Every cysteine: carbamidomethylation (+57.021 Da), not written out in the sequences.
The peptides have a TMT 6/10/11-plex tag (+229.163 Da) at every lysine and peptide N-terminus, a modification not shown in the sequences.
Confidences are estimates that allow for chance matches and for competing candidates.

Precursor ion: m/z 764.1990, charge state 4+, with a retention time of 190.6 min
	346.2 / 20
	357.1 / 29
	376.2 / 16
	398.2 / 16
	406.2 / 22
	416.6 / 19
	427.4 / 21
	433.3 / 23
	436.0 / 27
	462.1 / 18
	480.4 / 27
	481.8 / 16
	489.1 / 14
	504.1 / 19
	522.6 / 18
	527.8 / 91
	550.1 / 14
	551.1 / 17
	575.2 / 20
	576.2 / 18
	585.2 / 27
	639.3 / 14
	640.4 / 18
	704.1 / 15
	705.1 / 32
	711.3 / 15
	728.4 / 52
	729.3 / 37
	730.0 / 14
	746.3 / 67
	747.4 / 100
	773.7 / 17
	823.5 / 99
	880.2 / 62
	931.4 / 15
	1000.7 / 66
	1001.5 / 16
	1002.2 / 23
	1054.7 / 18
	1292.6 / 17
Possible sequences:
- FIPAADSLLEM(+15.99)IVLQLPSPVVAQK: 90%
Modifications: oxidation on M11
Formula: C136[13C]8H239N29[15N]2O38S
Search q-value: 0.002
Neutral mass: 3052.767 Da
Order taken from the database: F1-S7, L8-V13, Q15-L16, P17-S18, P19-V21
Annotated peaks: 376.2 (y(1)), 436.0 (y(6)^2+), 462.1 (a(2)), 504.1 (y(2)), 527.8 (y(8)^2+), 575.2 (y(3)), 705.1 (y(11)^2+), 711.3 (b(5)-H2O), 773.7 (b(12)^2+ or y(5)), 823.5 (b(13)^2+), 880.2 (b(14)^2+), 931.4 (b(7)), 1000.7 (b(16)^2+), 1054.7 (y(8))

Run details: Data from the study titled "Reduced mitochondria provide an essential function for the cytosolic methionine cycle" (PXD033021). Taxonomy: Paratrimastix pyriformis. Sample conditions: material: cells; tmt channels: differential centrifugation subcellular fractions (LOPIT). Proteins were proteolysed with trypsin. Instrument: Orbitrap Fusion, CID. The fragment scans are low resolution (about ±0.5 m/z).